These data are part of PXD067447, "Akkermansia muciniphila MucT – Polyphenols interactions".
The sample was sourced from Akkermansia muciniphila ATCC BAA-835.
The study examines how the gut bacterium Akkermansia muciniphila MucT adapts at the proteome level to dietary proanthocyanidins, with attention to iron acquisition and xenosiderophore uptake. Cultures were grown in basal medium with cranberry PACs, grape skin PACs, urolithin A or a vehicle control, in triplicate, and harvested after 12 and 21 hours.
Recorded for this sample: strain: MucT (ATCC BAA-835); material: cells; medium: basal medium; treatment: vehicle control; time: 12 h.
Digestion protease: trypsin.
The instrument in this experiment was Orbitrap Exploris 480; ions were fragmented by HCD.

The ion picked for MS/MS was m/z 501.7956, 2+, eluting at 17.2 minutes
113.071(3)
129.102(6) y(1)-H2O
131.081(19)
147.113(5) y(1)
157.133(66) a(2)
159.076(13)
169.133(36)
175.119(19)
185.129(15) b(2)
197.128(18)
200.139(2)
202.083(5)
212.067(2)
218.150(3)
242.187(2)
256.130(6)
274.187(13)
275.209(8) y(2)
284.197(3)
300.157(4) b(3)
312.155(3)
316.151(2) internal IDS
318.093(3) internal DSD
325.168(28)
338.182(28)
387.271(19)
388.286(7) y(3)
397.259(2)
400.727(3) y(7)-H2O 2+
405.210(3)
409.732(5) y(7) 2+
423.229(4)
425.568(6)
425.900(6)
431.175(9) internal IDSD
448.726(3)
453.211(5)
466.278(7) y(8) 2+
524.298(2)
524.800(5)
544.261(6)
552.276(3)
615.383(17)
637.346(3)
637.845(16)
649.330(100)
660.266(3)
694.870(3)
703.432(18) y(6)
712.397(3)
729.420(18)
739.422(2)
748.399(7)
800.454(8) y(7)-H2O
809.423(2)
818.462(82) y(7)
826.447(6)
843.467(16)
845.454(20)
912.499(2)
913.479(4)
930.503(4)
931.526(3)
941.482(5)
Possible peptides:
1. AIDSDLLKK	high, 99%
PTMs: none | Chemical formula: C44H79N11O15 | Monoisotopic mass: 1001.5757 Da | From protein: Glutamyl aminopeptidase (Amuc_1103, B2UR44) | Residues: 2-10 | Taxon: Akkermansia muciniphila | Observed mass: 1001.577 Da | Residues whose order the peaks leave open: S4-L6
Probable co-eluting peptide: SAPVPVDYR (2+), giving 159.076 b(2), 175.119 y(1), 256.130 b(3), 338.182 y(2), 453.211 y(3), 552.276 y(4), 649.330 y(5), 748.399 y(6), 845.454 y(7)